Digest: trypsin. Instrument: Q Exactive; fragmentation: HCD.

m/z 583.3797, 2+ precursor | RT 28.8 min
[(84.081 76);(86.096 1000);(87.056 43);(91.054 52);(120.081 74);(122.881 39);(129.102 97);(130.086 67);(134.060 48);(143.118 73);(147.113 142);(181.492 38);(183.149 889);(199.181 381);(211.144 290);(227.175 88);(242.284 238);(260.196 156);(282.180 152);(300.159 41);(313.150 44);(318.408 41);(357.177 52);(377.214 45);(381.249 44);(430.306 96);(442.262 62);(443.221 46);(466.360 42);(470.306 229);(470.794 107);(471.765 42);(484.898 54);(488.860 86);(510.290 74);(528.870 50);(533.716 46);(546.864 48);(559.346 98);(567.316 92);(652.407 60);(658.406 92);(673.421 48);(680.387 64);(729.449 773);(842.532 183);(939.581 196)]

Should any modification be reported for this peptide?
No, there is none to report.

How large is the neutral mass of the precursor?
(m/z − 1.00728) × 2 = 1164.745 Da.

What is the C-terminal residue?
The residue is lysine (K).

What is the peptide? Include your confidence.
{"LIPIAVEGIIK": "99%"}

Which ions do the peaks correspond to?
147.113 = y1+, 260.196 = y2+, 430.306 = y4+, 559.346 = y5+, 658.406 = y6+, 729.449 = y7+, 842.532 = y8+, 939.581 = y9+, 227.175 = b2+, 129.102 = y1-H2O+, 130.086 = y1-NH3+, 199.181 = a2+, 183.149 = internal-IP-CO, 211.144 = internal-IP, 282.180 = internal-PIA, 357.177 = internal-AVEG, 381.249 = internal-PIAV, 510.290 = internal-PIAVE, 567.316 = internal-PIAVEG, 84.081 = imm K-NH3, 86.096 = imm L/I

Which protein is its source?
Protein SEED AND ROOT HAIR PROTECTIVE PROTEIN (SRPP, O81417, Arabidopsis thaliana), residues 37 to 47; it is shared, with other genes numbering 1.

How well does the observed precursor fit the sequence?
Theoretical m/z 583.3814; mass error -2.9 ppm.

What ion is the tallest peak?
m/z 86.096 is imm L/I: the immonium ion of leucine or isoleucine.